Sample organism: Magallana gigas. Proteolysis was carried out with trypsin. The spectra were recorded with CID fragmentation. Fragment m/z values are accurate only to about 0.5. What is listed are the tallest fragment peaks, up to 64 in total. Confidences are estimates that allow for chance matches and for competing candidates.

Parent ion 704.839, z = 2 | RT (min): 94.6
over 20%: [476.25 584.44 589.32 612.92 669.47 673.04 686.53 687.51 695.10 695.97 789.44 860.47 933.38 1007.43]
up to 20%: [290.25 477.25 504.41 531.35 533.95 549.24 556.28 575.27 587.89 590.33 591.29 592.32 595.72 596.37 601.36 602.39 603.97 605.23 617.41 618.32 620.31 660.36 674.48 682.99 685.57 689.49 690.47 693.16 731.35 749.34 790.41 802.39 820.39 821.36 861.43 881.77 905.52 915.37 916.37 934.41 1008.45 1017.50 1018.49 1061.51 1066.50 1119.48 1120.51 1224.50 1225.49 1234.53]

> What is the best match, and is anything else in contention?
{"ALGC[Carbamidomethyl]M[Oxidation]ASLIWDR": "confident"}

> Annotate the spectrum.
290.25: y2 | 476.25: y3 | 477.25: y3 13C | 504.41: y8^2 | 531.35: b5-18 | 549.24: b5 | 575.27: y9-18^2 | 584.44: y9^2 | 589.32: y4 | 590.33: y4 13C | 603.97: y10-18^2 | 612.92: y10^2 | 620.31: b6 | 660.36: y11-18^2 | 669.47: y11^2 | 789.44: y6 | 790.41: y6 13C | 802.39: b8-18 | 820.39: b8 | 821.36: b8 13C | 860.47: y7 | 861.43: y7 13C | 905.52: a9 | 915.37: b9-18 | 916.37: b9-18 13C | 933.38: b9 | 934.41: b9 13C | 1007.43: y8 | 1008.45: y8 13C | 1119.48: b10 | 1120.51: b10 13C | 1224.50: y10 | 1225.49: y10 13C | 1234.53: b11

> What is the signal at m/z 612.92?
m/z 612.92 is identified as y10^2, representing the last 10 residues (GCMASLIWDR), charge 2+.

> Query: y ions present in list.
y2, y3, y4, y6, y7, y8, y9, y10 and y11.